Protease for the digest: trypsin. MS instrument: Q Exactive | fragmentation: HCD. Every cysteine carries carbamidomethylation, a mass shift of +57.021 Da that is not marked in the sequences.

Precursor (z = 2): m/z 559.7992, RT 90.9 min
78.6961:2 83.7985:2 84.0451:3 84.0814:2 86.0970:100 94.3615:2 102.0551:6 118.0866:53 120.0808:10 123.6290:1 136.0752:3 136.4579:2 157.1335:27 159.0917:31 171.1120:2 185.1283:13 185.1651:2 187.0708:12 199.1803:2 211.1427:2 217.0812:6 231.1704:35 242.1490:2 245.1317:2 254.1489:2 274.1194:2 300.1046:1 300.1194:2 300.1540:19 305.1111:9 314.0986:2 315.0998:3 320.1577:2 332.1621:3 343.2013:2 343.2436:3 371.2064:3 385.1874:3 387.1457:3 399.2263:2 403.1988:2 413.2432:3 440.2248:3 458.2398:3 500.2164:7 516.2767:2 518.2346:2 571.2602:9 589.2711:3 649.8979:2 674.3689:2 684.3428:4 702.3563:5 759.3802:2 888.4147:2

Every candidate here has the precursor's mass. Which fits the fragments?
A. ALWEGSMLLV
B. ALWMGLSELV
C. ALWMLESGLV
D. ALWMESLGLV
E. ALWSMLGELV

Option: E; peptide: ALWSMLGELV.

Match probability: 99%
Interpreted peaks:
84.0451,Imm-E-H2O
86.0970,Imm-L/I
102.0551,Imm-E
118.0866,y1
157.1335,a2
159.0917,Imm-W
171.1120,int(LG)
185.1283,b2
187.0708,int(GE)
231.1704,y2
245.1317,int(ML)
274.1194,int(WS)
300.1540,int(LGE)
332.1621,int(SML)
371.2064,b3
399.2263,y4-H2O
440.2248,b4-H2O
458.2398,b4
571.2602,b5-H2O
589.2711,b5
674.3689,a6
684.3428,b6-H2O
702.3563,b6
759.3802,b7
888.4147,b8